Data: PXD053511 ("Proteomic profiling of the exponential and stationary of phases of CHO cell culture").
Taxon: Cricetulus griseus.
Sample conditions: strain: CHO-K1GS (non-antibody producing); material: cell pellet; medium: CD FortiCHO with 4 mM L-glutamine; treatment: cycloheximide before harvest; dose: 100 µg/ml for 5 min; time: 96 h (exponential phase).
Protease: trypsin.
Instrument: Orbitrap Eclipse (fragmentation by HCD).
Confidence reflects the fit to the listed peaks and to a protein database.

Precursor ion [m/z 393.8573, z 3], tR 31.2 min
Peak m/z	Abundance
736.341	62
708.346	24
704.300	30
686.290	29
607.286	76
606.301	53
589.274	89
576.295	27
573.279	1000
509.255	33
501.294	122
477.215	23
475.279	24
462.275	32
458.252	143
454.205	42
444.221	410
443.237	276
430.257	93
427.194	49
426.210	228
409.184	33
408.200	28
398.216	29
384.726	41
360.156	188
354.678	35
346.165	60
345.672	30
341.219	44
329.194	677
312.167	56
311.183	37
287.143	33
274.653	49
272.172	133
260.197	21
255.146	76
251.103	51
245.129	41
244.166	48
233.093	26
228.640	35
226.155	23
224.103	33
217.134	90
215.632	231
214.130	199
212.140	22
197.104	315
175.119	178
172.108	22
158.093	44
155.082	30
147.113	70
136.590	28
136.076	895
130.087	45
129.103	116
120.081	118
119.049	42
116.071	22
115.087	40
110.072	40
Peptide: GRPFDYN(deam)GPR - very strong, 99%
Modifications: deamidation on N7
Theoretical neutral mass: 1178.5469 Da
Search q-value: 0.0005
Precursor neutral mass: 1178.550 Da
Residues whose order the peaks leave open: G1-R2
Assigned peaks: {"120.08": "immonium F", "136.08": "immonium Y", "136.59": "y2++", "155.08": "int GP", "158.09": "y1-NH3", "175.12": "y1", "197.10": "b2-NH3", "214.13": "b2", "217.13": "int PF-CO", "245.13": "int PF", "255.15": "y2-NH3", "272.17": "y2", "287.14": "b5++", "311.18": "b3", "312.17": "y3-NH3", "329.19": "y3", "360.16": "int PFD", "426.21": "y4-H2O", "427.19": "y4-NH3", "430.26": "a4", "444.22": "y4", "458.25": "b4", "573.28": "b5", "607.29": "y5", "704.30": "y6-H2O", "708.35": "a6", "736.34": "b6"}